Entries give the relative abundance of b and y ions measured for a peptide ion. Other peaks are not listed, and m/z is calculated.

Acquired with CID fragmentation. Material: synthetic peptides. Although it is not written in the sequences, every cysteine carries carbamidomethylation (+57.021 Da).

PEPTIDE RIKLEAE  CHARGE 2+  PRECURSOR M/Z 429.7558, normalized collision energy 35
148.060	32.01 "y1"
219.098	52.98 "y2"
256.189	2.00 "b4^2"
270.192	18.99 "b2"
320.711	15.00 "b5^2"
348.140	12.00 "y3"
351.705	14.00 "y6^2"
356.229	95.02 "b6^2"
398.287	50.98 "b3"
461.224	4.00 "y4"
511.371	27.00 "b4"
589.319	5.00 "y5"
640.414	100.00 "b5"
702.403	4.00 "y6"
711.451	40.99 "b6"

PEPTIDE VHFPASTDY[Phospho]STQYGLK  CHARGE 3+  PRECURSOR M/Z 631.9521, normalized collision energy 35
237.135	9.00 "b2"
240.644	1.00 "y4^2"
241.132	3.00 "b4^2"
260.197	7.00 "y2"
276.650	4.00 "b5^2"
304.674	6.00 "y5^2"
317.218	21.00 "y3"
320.166	2.00 "b6^2"
355.198	9.00 "y6^2"
370.690	4.00 "b7^2"
384.203	13.00 "b3"
398.714	13.00 "y7^2"
428.203	18.01 "b8^2"
480.282	64.01 "y4"
481.256	10.00 "b4"
520.228	18.99 "y8^2"
549.718	100.00 "b9^2"
552.293	38.99 "b5"
577.742	45.00 "y9^2"
593.234	48.00 "b10^2"
608.340	81.98 "y5"
639.325	13.00 "b6"
643.758	2.00 "b11^2"
671.782	9.00 "y11^2"
707.787	54.98 "b12^2"
709.388	45.00 "y6"
740.373	22.00 "b7"
755.827	8.00 "y13^2"
789.319	34.01 "b13^2"
796.420	68.99 "y7"
817.830	20.00 "b14^2"
829.361	10.00 "y14^2"
855.400	18.99 "b8"
874.372	91.99 "b15^2"
897.890	2.00 "y15^2"
1039.450	24.00 "y8"
1098.429	17.00 "b9"
1154.477	9.00 "y9"
1185.461	5.00 "b10"

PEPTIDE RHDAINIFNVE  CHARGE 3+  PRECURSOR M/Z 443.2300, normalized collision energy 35
148.060	15.00 "y1"
247.129	4.00 "y2"
354.183	1.00 "b6^2"
361.172	5.00 "y3"
410.725	6.00 "b7^2"
484.259	4.00 "b8^2"
541.281	50.98 "b9^2"
590.815	100.00 "b10^2"

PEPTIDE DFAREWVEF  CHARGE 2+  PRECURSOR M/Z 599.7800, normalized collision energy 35
263.103	4.00 "b2"
295.129	18.99 "y2"
334.140	2.00 "b3"
394.197	14.00 "y3"
452.719	7.00 "b7^2"
468.732	2.00 "y7^2"
490.241	8.00 "b4"
517.241	93.02 "b8^2"
542.267	2.00 "y8^2"
580.277	7.00 "y4"
619.283	8.00 "b5"
709.319	3.00 "y5"
805.363	27.00 "b6"
865.420	3.00 "y6"
904.431	100.00 "b7"
936.457	7.00 "y7"
1033.474	58.98 "b8"

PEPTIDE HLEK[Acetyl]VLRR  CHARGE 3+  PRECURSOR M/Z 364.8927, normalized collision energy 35
126.079	2.00 "b2^2"
175.119	6.00 "y1"
222.656	10.00 "y3^2"
251.150	14.00 "b2"
275.653	2.00 "b4^2"
357.243	12.00 "y5^2"
421.764	52.98 "y6^2"
444.304	1.00 "y3"
459.780	6.00 "b7^2"
478.306	100.00 "y7^2"
550.298	4.00 "b4"
649.367	1.00 "b5"

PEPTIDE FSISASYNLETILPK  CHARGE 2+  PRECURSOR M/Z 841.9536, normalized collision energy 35
244.166	12.00 "y2"
357.250	52.98 "y3"
435.224	4.00 "b4"
470.334	12.00 "y4"
506.261	5.00 "b5"
571.381	27.00 "y5"
593.293	2.00 "b6"
668.361	2.00 "y12^2"
700.424	23.00 "y6"
724.903	18.99 "y13^2"
756.356	3.00 "b7"
768.419	1.00 "y14^2"
813.508	18.01 "y7"
870.399	2.00 "b8"
927.551	42.99 "y8"
983.483	6.00 "b9"
1090.614	49.00 "y9"
1112.526	7.00 "b10"
1177.646	100.00 "y10"
1213.573	4.00 "b11"
1248.683	34.01 "y11"
1326.658	22.00 "b12"
1335.715	43.99 "y12"
1439.742	26.00 "b13"
1448.800	2.00 "y13"
1536.794	1.00 "b14"

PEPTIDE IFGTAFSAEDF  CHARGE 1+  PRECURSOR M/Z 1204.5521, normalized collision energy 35
410.156	1.00 "y3"
481.193	2.00 "y4"
490.266	3.00 "b5"
568.225	3.00 "y5"
637.334	12.00 "b6"
715.293	27.00 "y6"
724.366	5.00 "b7"
786.330	9.00 "y7"
795.404	16.00 "b8"
887.378	4.00 "y8"
924.446	37.01 "b9"
944.400	23.00 "y9"
1039.473	100.00 "b10"
1091.468	6.00 "y10"

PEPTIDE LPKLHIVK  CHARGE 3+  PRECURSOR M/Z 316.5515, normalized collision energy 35
147.113	1.00 "y1"
211.144	1.00 "b2"
246.181	1.00 "y2"
295.195	3.00 "b5^2"
351.737	1.00 "b6^2"
359.265	3.00 "y3"
369.255	7.00 "y6^2"
401.271	1.00 "b7^2"
417.782	100.00 "y7^2"
609.408	2.00 "y5"

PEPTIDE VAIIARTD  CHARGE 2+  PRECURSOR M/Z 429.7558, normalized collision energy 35
171.113	38.99 "b2"
235.092	8.00 "y2"
284.197	41.99 "b3"
344.703	75.98 "y6^2"
363.237	6.00 "b7^2"
380.222	2.00 "y7^2"
391.194	16.00 "y3"
397.281	32.01 "b4"
462.231	83.01 "y4"
468.318	9.00 "b5"
575.315	100.00 "y5"
624.419	11.00 "b6"
688.399	91.02 "y6"
725.467	4.00 "b7"
759.436	7.00 "y7"